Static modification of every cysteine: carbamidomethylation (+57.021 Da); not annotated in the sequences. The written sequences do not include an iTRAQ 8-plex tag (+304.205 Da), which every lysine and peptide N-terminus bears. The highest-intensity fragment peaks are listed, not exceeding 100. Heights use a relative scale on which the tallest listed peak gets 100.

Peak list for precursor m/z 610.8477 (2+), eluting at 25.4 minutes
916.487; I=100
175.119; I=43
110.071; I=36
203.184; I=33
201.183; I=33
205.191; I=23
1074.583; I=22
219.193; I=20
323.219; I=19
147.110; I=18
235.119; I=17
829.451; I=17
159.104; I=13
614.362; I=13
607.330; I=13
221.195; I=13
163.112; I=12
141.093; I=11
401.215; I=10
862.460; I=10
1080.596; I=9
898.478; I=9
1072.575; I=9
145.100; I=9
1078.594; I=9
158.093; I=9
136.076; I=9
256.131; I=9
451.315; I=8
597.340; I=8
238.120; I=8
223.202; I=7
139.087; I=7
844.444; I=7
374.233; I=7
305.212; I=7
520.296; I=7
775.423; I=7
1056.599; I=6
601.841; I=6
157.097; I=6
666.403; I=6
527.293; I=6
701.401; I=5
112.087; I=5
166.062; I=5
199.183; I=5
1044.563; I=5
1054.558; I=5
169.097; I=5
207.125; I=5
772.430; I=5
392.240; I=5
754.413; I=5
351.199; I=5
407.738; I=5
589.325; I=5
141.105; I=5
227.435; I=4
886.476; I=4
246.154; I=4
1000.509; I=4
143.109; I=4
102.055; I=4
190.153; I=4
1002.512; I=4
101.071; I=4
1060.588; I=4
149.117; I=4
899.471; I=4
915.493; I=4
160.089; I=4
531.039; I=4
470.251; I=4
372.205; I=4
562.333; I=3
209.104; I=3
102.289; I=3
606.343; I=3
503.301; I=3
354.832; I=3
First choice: SGASPASLAR
Conf.: near certain, 99%
Mods: only the fixed ones; Molecular formula: C44[13C]7H89N16[15N]O17; Theoretical neutral mass: 1219.6828 Da; Explained intensity: 25%; Precursor neutral mass: 1219.681 Da
Interpreted peaks:
* 112.087 = Imm-R-NH3
* 158.093 = y1-NH3
* 175.119 = y1
* 238.120 = internal-ASP-H2O
* 246.154 = y2
* 256.131 = internal-ASP
* 305.212 = cleaved tag
* 351.199 = y7++
* 392.240 = b1
* 520.296 = b3
* 589.325 = b4-H2O
* 597.340 = y6-NH3
* 601.841 = p-H2O++
* 607.330 = b4
* 614.362 = y6
* 701.401 = y7
* 754.413 = y8-H2O
* 772.430 = y8
* 775.423 = b6
* 829.451 = y9
* 844.444 = b7-H2O
* 862.460 = b7

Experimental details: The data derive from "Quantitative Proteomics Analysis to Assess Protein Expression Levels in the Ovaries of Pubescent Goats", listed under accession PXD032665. This one is from Capra hircus. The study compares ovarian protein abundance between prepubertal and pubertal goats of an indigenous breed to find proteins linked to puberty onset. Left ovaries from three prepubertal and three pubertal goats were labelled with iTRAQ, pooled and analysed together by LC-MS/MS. The sample: strain: Anhui white goat; material: ovary; itraq mix: prepubertal and pubertal ovaries. The protease here was trypsin. For these measurements the instrument was Q Exactive HF.